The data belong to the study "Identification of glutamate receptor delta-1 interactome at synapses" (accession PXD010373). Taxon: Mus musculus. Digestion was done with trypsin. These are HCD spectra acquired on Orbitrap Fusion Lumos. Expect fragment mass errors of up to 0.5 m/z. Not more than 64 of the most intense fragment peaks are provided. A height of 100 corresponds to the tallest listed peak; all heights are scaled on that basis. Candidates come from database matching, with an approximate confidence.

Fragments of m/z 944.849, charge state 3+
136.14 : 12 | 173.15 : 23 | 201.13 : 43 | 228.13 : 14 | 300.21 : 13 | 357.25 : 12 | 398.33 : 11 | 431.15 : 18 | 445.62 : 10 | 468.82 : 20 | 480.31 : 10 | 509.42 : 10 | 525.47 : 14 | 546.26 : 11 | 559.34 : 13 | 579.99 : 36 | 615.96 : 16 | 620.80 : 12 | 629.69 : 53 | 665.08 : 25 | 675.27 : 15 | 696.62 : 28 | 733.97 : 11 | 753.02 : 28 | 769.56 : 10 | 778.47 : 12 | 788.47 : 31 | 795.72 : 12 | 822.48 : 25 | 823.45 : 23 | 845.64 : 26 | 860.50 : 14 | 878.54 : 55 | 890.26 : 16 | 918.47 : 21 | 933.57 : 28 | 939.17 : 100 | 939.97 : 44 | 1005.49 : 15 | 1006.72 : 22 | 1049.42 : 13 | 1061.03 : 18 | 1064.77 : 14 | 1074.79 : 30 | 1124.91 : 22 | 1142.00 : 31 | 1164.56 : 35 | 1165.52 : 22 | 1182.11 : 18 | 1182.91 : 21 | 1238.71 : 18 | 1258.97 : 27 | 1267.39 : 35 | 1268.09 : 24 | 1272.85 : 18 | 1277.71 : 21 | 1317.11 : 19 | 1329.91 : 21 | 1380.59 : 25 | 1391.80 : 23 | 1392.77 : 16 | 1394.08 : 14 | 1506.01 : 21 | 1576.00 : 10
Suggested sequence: SLVGLDKFLGQVAINLNDIFEDKQR (0.99)
PTMs: none
Calculated monoisotopic mass: 2831.5181 Da
Fragment annotation:
173.15	a2
201.13	b2
300.21	b3
357.25	b4
431.15	y3
546.26	y4
559.34	y14³⁺
579.99	b11²⁺
629.69	b12²⁺
665.08	b13²⁺
675.27	y5
696.62	y11²⁺ or b7-NH3
753.02	y12²⁺
769.56	b15-H2O²⁺
778.47	b15²⁺
788.47	y13²⁺
822.48	y6
860.50	b8
878.54	y23³⁺
918.47	y7-NH3
939.17	precursor-H2O³⁺
1061.03	y18²⁺
1124.91	y19²⁺
1164.56	y9
1165.52	y9 iso1
1182.11	y20²⁺
1238.71	y21²⁺
1267.39	y22²⁺
1277.71	y10
1317.11	y23²⁺
1329.91	b24²⁺
1391.80	y11
1392.77	y11 iso1
1576.00	y13